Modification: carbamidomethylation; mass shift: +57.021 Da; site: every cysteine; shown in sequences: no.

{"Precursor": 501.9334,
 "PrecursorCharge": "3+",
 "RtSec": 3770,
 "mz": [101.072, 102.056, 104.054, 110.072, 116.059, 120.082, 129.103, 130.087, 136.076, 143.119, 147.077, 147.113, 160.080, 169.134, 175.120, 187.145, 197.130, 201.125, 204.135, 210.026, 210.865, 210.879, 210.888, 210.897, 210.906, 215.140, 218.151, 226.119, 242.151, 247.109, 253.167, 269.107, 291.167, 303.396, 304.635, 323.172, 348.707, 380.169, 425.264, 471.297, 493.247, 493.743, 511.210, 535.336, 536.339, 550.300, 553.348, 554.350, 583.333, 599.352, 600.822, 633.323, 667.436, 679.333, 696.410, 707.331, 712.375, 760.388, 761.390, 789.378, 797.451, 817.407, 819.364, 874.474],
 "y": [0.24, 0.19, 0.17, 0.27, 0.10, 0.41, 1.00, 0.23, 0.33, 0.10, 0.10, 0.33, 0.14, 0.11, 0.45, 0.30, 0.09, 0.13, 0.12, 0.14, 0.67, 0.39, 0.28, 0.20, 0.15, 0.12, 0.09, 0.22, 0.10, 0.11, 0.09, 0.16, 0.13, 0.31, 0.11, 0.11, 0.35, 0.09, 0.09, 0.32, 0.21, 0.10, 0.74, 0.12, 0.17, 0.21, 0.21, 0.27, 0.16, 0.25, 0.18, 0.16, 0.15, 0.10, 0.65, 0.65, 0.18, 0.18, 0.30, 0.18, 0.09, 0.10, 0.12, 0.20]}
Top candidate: MHGGGAPVTPGAPLNK (prob. 99%)
Modifications: none | Chemical formula: C65H106N20O19S | Theoretical neutral mass: 1502.7664 Da | Explained intensity: 40% | Bond coverage: 8 of 15 | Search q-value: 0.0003 | Precursor neutral mass: 1502.778 Da | Stretches of unproven order: M1-H2, G3-A6, G11-A12, P13-N15
Peak identities: immonium M = 104.054, immonium H = 110.072, y1-H2O = 129.103, y1-NH3 = 130.087, y1 = 147.113, internal GAP = 226.119, b2 = 269.107, b7++ = 304.635, internal PGAP = 323.172, y7++ = 348.707, y4 = 471.297, b6 = 511.210, internal PGAPLN = 550.300, y6 = 599.352, b15++ = 679.333, y7 = 696.410, b8 = 707.331, y8 = 797.451

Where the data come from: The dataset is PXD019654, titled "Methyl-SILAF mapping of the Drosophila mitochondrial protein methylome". The biological source of the sample is Drosophila melanogaster. The digesting enzyme was trypsin. The fragments were produced by HCD.